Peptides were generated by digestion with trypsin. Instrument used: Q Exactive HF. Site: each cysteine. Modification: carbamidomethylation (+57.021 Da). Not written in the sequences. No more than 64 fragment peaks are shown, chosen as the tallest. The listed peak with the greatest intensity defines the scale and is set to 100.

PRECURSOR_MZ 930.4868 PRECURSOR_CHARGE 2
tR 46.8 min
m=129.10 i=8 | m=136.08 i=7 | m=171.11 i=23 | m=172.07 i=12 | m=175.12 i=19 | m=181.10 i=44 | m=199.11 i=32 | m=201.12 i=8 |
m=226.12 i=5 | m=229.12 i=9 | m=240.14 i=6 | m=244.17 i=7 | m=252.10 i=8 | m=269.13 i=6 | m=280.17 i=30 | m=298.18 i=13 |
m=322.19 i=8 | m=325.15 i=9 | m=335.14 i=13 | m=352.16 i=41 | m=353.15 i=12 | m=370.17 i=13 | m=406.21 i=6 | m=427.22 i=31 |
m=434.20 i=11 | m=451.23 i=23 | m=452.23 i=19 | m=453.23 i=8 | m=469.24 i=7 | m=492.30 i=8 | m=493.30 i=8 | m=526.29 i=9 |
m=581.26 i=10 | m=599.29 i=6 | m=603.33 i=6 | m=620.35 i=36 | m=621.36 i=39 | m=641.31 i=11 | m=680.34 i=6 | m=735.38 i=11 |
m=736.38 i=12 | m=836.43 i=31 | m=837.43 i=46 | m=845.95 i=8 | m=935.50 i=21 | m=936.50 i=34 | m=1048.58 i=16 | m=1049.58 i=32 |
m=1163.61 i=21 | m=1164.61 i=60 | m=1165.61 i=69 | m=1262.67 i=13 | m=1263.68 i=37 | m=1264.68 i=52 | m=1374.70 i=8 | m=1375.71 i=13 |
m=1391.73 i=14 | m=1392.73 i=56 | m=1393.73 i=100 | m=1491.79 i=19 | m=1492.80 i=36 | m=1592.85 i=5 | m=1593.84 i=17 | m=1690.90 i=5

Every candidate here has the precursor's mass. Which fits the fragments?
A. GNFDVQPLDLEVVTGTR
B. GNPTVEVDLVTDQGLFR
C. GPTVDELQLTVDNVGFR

The answer is B. Looking at matched b and y ions, we get 2 for A, 15 for B and 2 for C.

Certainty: confident, 99%
Peak labels: y1 +R 175.12 | y2 +F 322.19 | y4 +GL 492.30 | y5 +Q 620.35 | y6 +D 735.38 | y7 +T 836.43 | y8 +V 935.50 | y9 +L 1048.58 | y10 +D 1163.61 | y11 +V 1262.67 | y12 +E 1391.73 | b2 +GN 172.07 | b3 +P 269.13 | b4 +T 370.17 | b5 +V 469.24 | y12-NH3 1374.70 | b3-NH3 252.10 | b4-H2O 352.16 | b5-H2O 451.23 | b6-NH3 581.26 | int PTV-H2O 280.17 | int PTV 298.18 | int PTVE 427.22 | int PTVEV 526.29 | int PTVEVD 641.31 | y12-NH3 M+1 1375.71